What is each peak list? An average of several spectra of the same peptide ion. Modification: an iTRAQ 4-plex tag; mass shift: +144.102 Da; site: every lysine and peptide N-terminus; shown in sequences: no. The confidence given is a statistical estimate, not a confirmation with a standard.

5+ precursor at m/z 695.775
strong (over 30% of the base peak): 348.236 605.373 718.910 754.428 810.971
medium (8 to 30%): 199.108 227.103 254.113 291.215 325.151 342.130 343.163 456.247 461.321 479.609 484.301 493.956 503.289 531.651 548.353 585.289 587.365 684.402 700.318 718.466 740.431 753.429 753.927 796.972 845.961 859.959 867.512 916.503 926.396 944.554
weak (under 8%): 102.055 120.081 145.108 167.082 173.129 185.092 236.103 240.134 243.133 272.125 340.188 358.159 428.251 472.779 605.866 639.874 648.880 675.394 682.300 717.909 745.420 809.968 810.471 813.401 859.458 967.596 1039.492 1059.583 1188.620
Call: KKYDLESAS[+79.9663]AILPSSALEDPELGSLGK, toss-up, 60% / KKYDLES[+79.9663]ASAILPSSALEDPELGSLGK, toss-up, 40%
Taxon: Mus musculus
Peak assignments for the first candidate: 102.055 is E immonium, 145.108 is intact tag, 167.082 is int PS-H2O, 185.092 is int PS, 199.108 is int PE-CO, 227.103 is int PE, 243.133 is int LE, 254.113 is int PSS-H2O, 272.125 is int PSS, 291.215 is y1+, 340.188 is int PEL, 342.130 is int EDP, 343.163 is int PSSA, 348.236 is y2+, 358.159 is int DLE, 456.247 is int PSSAL, 461.321 is y3+, 472.779 is y8++, 484.301 is b4++, 548.353 is y4+, 585.289 is int PSSALE, 587.365 is y5-H2O+, 605.373 is y5+, 639.874 is b7-H2O++, 648.880 is b7++, 675.394 is b8-H2O++, 684.402 is b8++, 718.466 is y6+, 718.910 is b9-H3PO4++, 754.428 is b10-H3PO4++, 810.971 is b11-H3PO4++, 859.959 is b11++, 867.512 is b12-H3PO4++, 916.503 is b12++, 944.554 is y8+, 967.596 is b4+, 1059.583 is y9+, 1188.620 is y10+

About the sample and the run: Sample: Mus musculus. Ion dissociation was performed by HCD.